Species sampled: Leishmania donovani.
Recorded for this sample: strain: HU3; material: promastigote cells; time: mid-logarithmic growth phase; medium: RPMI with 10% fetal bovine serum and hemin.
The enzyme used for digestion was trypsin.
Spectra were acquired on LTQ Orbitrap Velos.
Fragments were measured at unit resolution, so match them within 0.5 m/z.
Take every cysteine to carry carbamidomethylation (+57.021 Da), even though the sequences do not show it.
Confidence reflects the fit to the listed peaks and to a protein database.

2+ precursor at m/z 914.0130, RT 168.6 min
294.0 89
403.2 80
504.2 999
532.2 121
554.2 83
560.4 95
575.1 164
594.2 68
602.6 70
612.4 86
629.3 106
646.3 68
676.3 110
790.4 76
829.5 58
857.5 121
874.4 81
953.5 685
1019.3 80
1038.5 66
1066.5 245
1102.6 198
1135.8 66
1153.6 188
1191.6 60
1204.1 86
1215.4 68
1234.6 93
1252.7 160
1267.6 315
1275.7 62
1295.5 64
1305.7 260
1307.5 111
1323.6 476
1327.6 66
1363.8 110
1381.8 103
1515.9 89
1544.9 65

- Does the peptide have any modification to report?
  No modification to report.

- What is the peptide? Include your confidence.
  VIAYLNSIYNTAPLFK
Estimated confidence: 99%

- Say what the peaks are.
  - 294.0: y2
- 504.2: y4
- 532.2: a5
- 560.4: b5
- 575.1: y5
- 646.3: a6
- 676.3: y6
- 790.4: y7
- 857.5: b8-17
- 874.4: b8
- 953.5: y8
- 1019.3: b9-18
- 1066.5: y9
- 1135.8: y10-18
- 1153.6: y10
- 1234.6: b11-18
- 1252.7: b11
- 1267.6: y11
- 1305.7: b12-18
- 1323.6: b12
- 1515.9: b14-18